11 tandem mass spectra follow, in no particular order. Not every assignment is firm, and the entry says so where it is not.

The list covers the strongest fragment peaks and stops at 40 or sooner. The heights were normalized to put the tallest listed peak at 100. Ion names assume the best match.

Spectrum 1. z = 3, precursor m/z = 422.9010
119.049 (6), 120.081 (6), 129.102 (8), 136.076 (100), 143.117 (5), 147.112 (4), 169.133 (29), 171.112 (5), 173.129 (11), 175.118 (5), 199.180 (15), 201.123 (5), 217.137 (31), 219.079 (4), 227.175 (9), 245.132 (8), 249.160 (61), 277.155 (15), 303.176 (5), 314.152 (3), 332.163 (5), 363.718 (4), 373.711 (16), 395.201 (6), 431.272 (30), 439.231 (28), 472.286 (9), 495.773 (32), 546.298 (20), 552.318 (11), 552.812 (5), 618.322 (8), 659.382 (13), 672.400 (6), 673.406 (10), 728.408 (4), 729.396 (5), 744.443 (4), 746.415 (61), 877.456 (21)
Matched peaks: 147.112 (y1); 431.272 (y3); 546.298 (y4); 659.382 (y5); 746.415 (y6); 373.711 (y6²⁺); 877.456 (y7); 439.231 (y7²⁺); 495.773 (y8²⁺); 552.318 (y9²⁺); 277.155 (b2); 129.102 (y1-H2O); 728.408 (y6-H2O); 249.160 (a2); 173.129 (SI-CO internal); 199.180 (LL-CO internal); 201.123 (SI internal); 217.137 (LM-CO internal); 219.079 (MS internal); 227.175 (LL internal); 245.132 (LM internal); 314.152 (LMS-H2O internal); 332.163 (LMS internal); 136.076 (imm Y)
Suggested sequence: YLLMSIDQRK (firm, 99%)
PTMs: none | Theoretical neutral mass: 1265.6802 Da | Mass error: +0.8 ppm | Matched intensity: 81% | Source protein: Small ribosomal subunit protein uS15m (MRPS15, P82914) | Residues whose order the peaks leave open: Q8-R9

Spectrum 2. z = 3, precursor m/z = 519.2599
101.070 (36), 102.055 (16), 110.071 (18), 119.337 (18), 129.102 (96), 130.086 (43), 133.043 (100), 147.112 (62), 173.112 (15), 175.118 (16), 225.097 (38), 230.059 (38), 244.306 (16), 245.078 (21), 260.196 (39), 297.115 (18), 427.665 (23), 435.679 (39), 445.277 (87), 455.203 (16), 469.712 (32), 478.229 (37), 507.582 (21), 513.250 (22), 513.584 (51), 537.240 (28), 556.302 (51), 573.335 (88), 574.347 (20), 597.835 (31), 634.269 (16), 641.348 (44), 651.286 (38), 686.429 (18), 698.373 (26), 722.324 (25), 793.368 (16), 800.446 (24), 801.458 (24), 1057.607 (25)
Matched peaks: 147.112 (y1); 260.196 (y2); 445.277 (y4); 573.335 (y5); 686.429 (y6); 1057.607 (y9); 597.835 (y10²⁺); 641.348 (y11²⁺); 698.373 (y12²⁺); 435.679 (b7²⁺); 129.102 (y1-H2O); 130.086 (y1-NH3); 556.302 (y5-NH3); 133.043 (a1); 513.250 (parent-H2O³⁺); 513.584 (parent-NH3³⁺); 225.097 (SH internal); 101.070 (imm Q); 102.055 (imm E); 110.071 (imm H)
Suggested sequence: C[Carbamidomethyl]NSHKENIQGQLK (firm, 99%)
PTMs: carbamidomethylation on C1 | Theoretical neutral mass: 1554.7573 Da | Mass error: +0.4 ppm | Matched intensity: 67% | Source protein: FYVE and coiled-coil domain-containing protein 1 (FYCO1, Q9BQS8) | Residues whose order the peaks leave open: K5-N7, G10-Q11

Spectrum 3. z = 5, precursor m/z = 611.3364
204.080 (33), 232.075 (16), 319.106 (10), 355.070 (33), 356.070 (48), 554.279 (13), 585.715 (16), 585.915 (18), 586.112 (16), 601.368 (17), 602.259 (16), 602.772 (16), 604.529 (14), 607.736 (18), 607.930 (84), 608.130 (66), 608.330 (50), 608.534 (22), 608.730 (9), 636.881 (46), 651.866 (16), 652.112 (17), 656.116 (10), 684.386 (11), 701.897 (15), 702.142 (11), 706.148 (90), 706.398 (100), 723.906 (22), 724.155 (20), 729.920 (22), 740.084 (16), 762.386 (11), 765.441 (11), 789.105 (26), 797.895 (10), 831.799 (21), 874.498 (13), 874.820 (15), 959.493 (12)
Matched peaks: 601.368 (y10²⁺); 636.881 (y11²⁺); 729.920 (y12²⁺); 765.441 (y13²⁺); 740.084 (y19³⁺); 789.105 (y20³⁺); 831.799 (y21³⁺); 874.498 (y22³⁺); 232.075 (b2); 319.106 (b3); 762.386 (b13²⁺); 204.080 (a2); 607.736 (parent-H2O⁵⁺); 607.930 (parent-NH3⁵⁺); 608.130 (parent-NH3⁵⁺ iso1); 608.330 (parent-NH3⁵⁺ iso2); 608.534 (parent-NH3⁵⁺ iso3)
Suggested sequence: C[Carbamidomethyl]ASLQKFGERAFKAWAVARLSQRFPK (good, 90%)
PTMs: carbamidomethylation on C1 | Theoretical neutral mass: 3051.6341 Da | Mass error: +3.8 ppm | Matched intensity: 47% | Source protein: Albumin (ALB, P02768) | Residues whose order the peaks leave open: C1-A2, G8-K13, V17-K26

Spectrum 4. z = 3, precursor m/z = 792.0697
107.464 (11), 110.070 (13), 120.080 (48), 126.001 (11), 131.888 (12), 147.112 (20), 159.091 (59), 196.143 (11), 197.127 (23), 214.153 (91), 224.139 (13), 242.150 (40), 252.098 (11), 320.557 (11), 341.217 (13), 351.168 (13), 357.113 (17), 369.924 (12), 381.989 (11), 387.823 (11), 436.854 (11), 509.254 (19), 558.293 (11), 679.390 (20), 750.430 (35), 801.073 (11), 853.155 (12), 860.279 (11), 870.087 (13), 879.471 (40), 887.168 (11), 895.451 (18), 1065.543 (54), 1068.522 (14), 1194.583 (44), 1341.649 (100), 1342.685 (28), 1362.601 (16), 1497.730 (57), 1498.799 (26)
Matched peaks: 147.112 (y1); 679.390 (y6); 750.430 (y7); 879.471 (y8); 1065.543 (y9); 1194.583 (y10); 1341.649 (y11); 1497.730 (y13); 197.127 (a2); 120.080 (imm F); 159.091 (imm W)
Suggested sequence: [Gln->pyro-Glu]-QIVWNGPVGVFEWEAFARGTK (good, 90%)
PTMs: cyclisation to pyroglutamate on the N-terminus | Theoretical neutral mass: 2373.1906 Da | Mass error: -1.4 ppm | Matched intensity: 50% | Source protein: Phosphoglycerate kinase 1 (PGK1, P00558) | Residues whose order the peaks leave open: Q1-V8, G9-V10, F16-T20

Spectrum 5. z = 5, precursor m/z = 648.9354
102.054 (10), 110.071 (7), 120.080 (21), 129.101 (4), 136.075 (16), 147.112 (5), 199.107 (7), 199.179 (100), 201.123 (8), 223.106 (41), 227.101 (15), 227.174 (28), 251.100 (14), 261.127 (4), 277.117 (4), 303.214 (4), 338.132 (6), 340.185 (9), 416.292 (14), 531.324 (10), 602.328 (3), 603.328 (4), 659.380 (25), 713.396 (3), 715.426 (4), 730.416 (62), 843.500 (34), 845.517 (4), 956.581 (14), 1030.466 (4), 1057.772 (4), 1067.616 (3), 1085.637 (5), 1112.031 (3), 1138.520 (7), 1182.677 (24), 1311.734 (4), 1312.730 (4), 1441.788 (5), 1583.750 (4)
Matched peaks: 147.112 (y1); 303.214 (y2); 416.292 (y3); 531.324 (y4); 659.380 (y5); 730.416 (y6); 843.500 (y7); 956.581 (y8); 1085.637 (y9); 1182.677 (y10); 1311.734 (y11); 227.174 (b2); 129.101 (y1-H2O); 713.396 (y6-NH3); 1067.616 (y9-H2O); 199.179 (a2); 199.107 (EP-CO internal); 201.123 (IS internal); 223.106 (SY-CO internal); 227.101 (EP internal); 251.100 (SY internal); 277.117 (FE internal); 338.132 (SYS internal); 340.185 (PEL internal); 102.054 (imm E); 110.071 (imm H); 120.080 (imm F); 136.075 (imm Y); 1312.730 (y11 iso1)
Suggested sequence: LISYSYMVRGGHFAAFEEPELLAQDIRK (good, 90%)
PTMs: none | Theoretical neutral mass: 3239.6438 Da | Mass error: -1.0 ppm | Matched intensity: 92% | Source protein: Epoxide hydrolase 1 (EPHX1, P07099) | Residues whose order the peaks leave open: S3-E17

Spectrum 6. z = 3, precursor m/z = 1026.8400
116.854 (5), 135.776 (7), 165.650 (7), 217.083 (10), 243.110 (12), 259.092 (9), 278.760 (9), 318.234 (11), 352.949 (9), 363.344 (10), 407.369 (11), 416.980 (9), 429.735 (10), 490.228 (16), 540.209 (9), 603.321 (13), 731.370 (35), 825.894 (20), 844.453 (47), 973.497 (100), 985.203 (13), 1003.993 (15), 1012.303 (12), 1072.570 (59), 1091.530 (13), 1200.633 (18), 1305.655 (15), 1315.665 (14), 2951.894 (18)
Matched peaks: 490.228 (y4); 603.321 (y5); 731.370 (y6); 844.453 (y7); 973.497 (y8); 1072.570 (y9); 1200.633 (y10); 1315.665 (y11); 1305.655 (b11); 825.894 (b14²⁺); 1003.993 (b17²⁺); 1091.530 (y19-H2O²⁺); 217.083 (SE internal); 243.110 (NQ internal); 259.092 (EE internal)
Suggested sequence: IQEELEHLNQASEEIN[Deamidated]QVELQLDEAR (good, 85%)
PTMs: deamidation on N16 | Theoretical neutral mass: 3077.4789 Da | Mass error: +6.3 ppm | Matched intensity: 74% | Source protein: SH3 domain-binding protein 5-like (SH3BP5L, Q7L8J4) | Residues whose order the peaks leave open: I1-A11, S12-E14, D23-R26

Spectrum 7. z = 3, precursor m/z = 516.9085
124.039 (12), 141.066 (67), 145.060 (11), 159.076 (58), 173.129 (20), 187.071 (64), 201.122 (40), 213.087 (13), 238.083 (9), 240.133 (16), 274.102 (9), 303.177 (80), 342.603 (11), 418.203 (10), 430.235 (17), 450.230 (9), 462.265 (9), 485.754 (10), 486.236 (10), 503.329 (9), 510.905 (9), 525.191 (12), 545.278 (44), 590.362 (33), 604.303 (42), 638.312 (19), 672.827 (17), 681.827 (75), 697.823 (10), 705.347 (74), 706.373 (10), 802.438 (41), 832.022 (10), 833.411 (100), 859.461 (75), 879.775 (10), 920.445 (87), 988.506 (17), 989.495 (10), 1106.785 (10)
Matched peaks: 503.329 (y4); 590.362 (y5); 802.438 (y7); 859.461 (y8); 430.235 (y8²⁺); 988.506 (y9); 545.278 (y10²⁺); 638.312 (y12²⁺); 681.827 (y13²⁺); 187.071 (b2); 274.102 (b3); 485.754 (y9-H2O²⁺); 486.236 (y9-NH3²⁺); 672.827 (y13-H2O²⁺); 159.076 (a2); 510.905 (parent-H2O³⁺); 145.060 (SG internal); 173.129 (SL-CO internal); 201.122 (SL internal); 213.087 (PD internal)
Suggested sequence: GESGETEGPDSSLRK (firm, 99%)
PTMs: none | Theoretical neutral mass: 1547.7063 Da | Mass error: -1.7 ppm | Matched intensity: 50% | Source protein: Zinc finger protein 169 (ZNF169, Q14929) | Residues whose order the peaks leave open: G1-E2, G4-E5, P9-D10, S12-K15

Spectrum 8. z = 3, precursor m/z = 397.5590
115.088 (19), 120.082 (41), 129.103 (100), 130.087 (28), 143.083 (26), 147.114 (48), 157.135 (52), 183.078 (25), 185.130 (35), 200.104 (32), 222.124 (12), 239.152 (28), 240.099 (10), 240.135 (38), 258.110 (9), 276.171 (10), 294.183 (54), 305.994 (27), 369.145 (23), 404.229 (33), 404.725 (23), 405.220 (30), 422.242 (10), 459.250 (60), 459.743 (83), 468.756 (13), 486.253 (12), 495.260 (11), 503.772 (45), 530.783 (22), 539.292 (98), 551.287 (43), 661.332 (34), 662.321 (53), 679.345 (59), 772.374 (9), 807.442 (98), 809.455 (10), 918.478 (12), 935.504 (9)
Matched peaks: 147.114 (y1); 294.183 (y2); 422.242 (y3); 551.287 (y4); 679.345 (y5); 807.442 (y6); 404.229 (y6²⁺); 935.504 (y7); 503.772 (y8²⁺); 539.292 (y9²⁺); 185.130 (b2); 129.103 (y1-H2O); 130.087 (y1-NH3); 276.171 (y2-H2O); 405.220 (y3-NH3); 661.332 (y5-H2O); 662.321 (y5-NH3); 918.478 (y7-NH3); 459.250 (y7-H2O²⁺); 459.743 (y7-NH3²⁺); 495.260 (y8-NH3²⁺); 530.783 (y9-NH3²⁺); 157.135 (a2); 115.088 (AA-CO internal); 143.083 (AA internal); 200.104 (AQ internal); 240.099 (QE-H2O internal); 258.110 (QE internal); 120.082 (imm F)
Suggested sequence: IAAQKQEQFK (firm, 99%)
PTMs: none | Theoretical neutral mass: 1189.6455 Da | Mass error: +8.1 ppm | Matched intensity: 84% | Source protein: Beta-1,4-galactosyltransferase 7 (B4GALT7, Q9UBV7) | Residues whose order the peaks leave open: none

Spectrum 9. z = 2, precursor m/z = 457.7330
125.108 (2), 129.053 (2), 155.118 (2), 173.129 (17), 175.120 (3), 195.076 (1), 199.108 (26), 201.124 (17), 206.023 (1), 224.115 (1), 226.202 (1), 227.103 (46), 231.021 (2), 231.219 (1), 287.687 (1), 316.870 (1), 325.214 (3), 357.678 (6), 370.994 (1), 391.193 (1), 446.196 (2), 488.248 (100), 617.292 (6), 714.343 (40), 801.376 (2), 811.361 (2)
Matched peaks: 175.120 (y1); 391.193 (y3); 488.248 (y4); 617.292 (y5); 714.343 (y6); 357.678 (y6²⁺); 801.376 (y7); 201.124 (b2); 173.129 (a2); 199.108 (PE-CO internal); 227.103 (PE internal)
Suggested sequence: LSPEPSER (firm, 99%)
PTMs: none | Theoretical neutral mass: 913.4505 Da | Mass error: +1.0 ppm | Matched intensity: 92% | Source protein: Homeobox protein DLX-4 (DLX4, Q92988) | Residues whose order the peaks leave open: S6-E7

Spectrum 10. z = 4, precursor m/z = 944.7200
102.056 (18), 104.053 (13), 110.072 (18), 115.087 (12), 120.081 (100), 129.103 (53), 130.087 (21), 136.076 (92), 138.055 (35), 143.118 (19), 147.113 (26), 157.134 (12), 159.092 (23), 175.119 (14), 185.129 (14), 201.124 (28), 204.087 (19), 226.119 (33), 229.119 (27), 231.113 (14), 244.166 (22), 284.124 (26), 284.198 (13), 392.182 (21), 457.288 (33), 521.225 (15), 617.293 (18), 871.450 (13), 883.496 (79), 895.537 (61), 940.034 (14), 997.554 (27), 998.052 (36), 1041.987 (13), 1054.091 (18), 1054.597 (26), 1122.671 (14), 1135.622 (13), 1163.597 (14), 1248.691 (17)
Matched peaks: 147.113 (y1); 457.288 (y4); 895.537 (y8); 1122.671 (y10); 883.496 (y17²⁺); 940.034 (y18²⁺); 997.554 (y19²⁺); 1054.091 (y20²⁺); 1135.622 (y21²⁺); 229.119 (b2); 392.182 (b3); 521.225 (b4); 129.103 (y1-H2O); 130.087 (y1-NH3); 201.124 (a2); 226.119 (PQ internal); 617.293 (PQYLD internal); 102.056 (imm E); 136.076 (imm Y); 998.052 (y19²⁺ iso1); 1054.597 (y20²⁺ iso1)
Suggested sequence: VEYELSEEGDEPQYLDLPSTATSVNIPDLLPGRK picked at isotope +1 (fair, 80%); alternatively VEYELSEEGDEPQ[Deamidated]YLDLPSTATSVNIPDLLPGRK (speculative, 10%)
Source protein: Fibronectin (FN1, P02751)

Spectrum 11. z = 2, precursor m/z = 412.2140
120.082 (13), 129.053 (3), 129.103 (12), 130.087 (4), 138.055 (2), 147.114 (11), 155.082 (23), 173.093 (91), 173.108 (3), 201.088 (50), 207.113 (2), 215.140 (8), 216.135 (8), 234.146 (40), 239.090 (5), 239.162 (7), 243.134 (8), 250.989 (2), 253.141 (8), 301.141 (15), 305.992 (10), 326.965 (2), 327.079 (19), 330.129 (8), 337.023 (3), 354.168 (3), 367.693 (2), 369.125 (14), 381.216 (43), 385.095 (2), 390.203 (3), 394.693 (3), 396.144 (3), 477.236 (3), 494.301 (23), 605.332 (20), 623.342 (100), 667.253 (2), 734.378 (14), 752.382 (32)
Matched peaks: 147.114 (y1); 234.146 (y2); 381.216 (y3); 494.301 (y4); 623.342 (y5); 752.382 (y6); 201.088 (b2); 330.129 (b3); 129.103 (y1-H2O); 130.087 (y1-NH3); 216.135 (y2-H2O); 605.332 (y5-H2O); 734.378 (y6-H2O); 367.693 (y6-H2O²⁺); 173.093 (a2); 215.140 (EL-CO internal); 243.134 (EL internal); 390.203 (ELF internal); 477.236 (ELFS internal); 120.082 (imm F)
Suggested sequence: AEELFSK (firm, 99%)
PTMs: none | Theoretical neutral mass: 822.4123 Da | Mass error: +1.4 ppm | Matched intensity: 79% | Source protein: Protein mono-ADP-ribosyltransferase PARP11 (PARP11, Q9NR21) | Residues whose order the peaks leave open: none

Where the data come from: The biological material was derived from Homo sapiens. Digestion enzyme: trypsin. Precursors were fragmented using HCD.